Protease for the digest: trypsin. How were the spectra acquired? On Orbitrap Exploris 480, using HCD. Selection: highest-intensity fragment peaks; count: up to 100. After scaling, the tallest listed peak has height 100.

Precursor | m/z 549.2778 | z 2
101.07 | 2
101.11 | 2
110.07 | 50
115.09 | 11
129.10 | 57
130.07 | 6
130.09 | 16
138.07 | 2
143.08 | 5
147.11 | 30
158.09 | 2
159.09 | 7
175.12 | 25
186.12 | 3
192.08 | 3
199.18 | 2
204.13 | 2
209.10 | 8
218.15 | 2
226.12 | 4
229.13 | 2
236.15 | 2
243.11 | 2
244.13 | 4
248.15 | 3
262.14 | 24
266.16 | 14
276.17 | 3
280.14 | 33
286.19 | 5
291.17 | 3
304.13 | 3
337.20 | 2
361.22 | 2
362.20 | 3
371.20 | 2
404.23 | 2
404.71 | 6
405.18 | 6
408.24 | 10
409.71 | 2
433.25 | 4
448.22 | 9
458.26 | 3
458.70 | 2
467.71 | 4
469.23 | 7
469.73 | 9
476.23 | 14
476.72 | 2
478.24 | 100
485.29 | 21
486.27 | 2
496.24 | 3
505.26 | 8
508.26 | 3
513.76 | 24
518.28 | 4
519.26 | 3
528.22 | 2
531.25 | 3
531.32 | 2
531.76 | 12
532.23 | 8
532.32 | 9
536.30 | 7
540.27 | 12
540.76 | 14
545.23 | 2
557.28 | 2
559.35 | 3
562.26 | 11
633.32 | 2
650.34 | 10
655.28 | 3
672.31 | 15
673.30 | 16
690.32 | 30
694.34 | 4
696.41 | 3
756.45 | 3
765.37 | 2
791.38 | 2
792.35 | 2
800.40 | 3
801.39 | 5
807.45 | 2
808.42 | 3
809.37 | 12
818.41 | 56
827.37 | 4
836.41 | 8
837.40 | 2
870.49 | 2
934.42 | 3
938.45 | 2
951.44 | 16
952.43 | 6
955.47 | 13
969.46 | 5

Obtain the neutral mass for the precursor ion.
1096.541 Da, i.e. (m/z − 1.00728) × 2.

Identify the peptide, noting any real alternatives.
AAHKQNWDK [almost certain, 99%]

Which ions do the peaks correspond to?
y1+ (147.11) | y2+ (262.14) | y3+ (448.22) | y4+ (562.26) | y5+ (690.32) | y6+ (818.41) | y6++ (409.71) | y7+ (955.47) | y7++ (478.24) | y8++ (513.76) | b2+ (143.08) | b3+ (280.14) | b4+ (408.24) | b5+ (536.30) | b6+ (650.34) | b7+ (836.41) | b8+ (951.44) | b8++ (476.23) | y1-H2O+ (129.10) | y1-NH3+ (130.09) | y2-H2O+ (244.13) | y4-NH3+ (545.23) | y5-H2O+ (672.31) | y5-NH3+ (673.30) | y6-H2O+ (800.40) | y6-NH3+ (801.39) | y7-NH3+ (938.45) | y7-H2O++ (469.23) | y7-NH3++ (469.73) | b5-H2O+ (518.28) | b8-NH3+ (934.42) | b8-NH3++ (467.71) | a2+ (115.09) | a7+ (808.42) | p-H2O++ (540.27) | p-NH3++ (540.76) | int(AH) (209.10) | int(QN) (243.11) | int(HK) (266.16) | int(AHK) (337.20) | int(KQN) (371.20) | int(HKQN) (508.26) | int(KQNW) (557.28) | imm(Q) (101.07) | imm(K) (101.11) | imm(H) (110.07) | imm(W) (159.09)

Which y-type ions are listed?
y1, y2, y3, y4, y5, y6, y7 and y8.

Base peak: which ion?
m/z 478.24 is identified as y7++, representing the last 7 residues (HKQNWDK), charge 2+.

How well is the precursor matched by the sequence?
By calculation the m/z is 549.2780, which means an error of -0.3 ppm.

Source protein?
30S ribosomal protein S1 (Amuc_0247, B2UME1), residues 84 to 92.